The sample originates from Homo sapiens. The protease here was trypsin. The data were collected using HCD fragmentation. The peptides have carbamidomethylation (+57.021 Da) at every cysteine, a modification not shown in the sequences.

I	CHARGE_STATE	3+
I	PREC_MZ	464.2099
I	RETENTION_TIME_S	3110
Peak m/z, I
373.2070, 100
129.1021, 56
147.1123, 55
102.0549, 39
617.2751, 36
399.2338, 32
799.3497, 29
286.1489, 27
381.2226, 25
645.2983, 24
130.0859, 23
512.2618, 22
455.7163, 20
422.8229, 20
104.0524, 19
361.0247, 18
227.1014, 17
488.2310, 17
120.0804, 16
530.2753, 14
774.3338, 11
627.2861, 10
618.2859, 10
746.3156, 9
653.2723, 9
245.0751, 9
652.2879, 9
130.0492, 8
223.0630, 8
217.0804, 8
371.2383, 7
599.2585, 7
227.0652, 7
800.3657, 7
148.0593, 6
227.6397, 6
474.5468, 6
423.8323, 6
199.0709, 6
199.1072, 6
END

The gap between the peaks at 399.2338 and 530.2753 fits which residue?
Difference 131.0415, in line with methionine (M) (residue mass 131.0405).

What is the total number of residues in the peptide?
Its length is 11 residues.

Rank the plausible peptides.
#1 ERIMN[+0.9840]EEDPEK, 99%

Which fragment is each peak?
a1 at 102.0549 | imm(M) at 104.0524 | y1-H2O at 129.1021 | y1-NH3 at 130.0859 | y1 at 147.1123 | internal PE-CO at 199.1072 | internal N[+0.9840]E-CO at 217.0804 | internal N[+0.9840]E-H2O at 227.0652 | internal PE at 227.1014 | internal N[+0.9840]E at 245.0751 | b2 at 286.1489 | a3 at 371.2383 | y3 at 373.2070 | b3-H2O at 381.2226 | b3 at 399.2338 | y4 at 488.2310 | b4-H2O at 512.2618 | b4 at 530.2753 | y5-H2O at 599.2585 | y5 at 617.2751 | b5-H2O at 627.2861 | b5 at 645.2983 | y6 at 746.3156 | b6 at 774.3338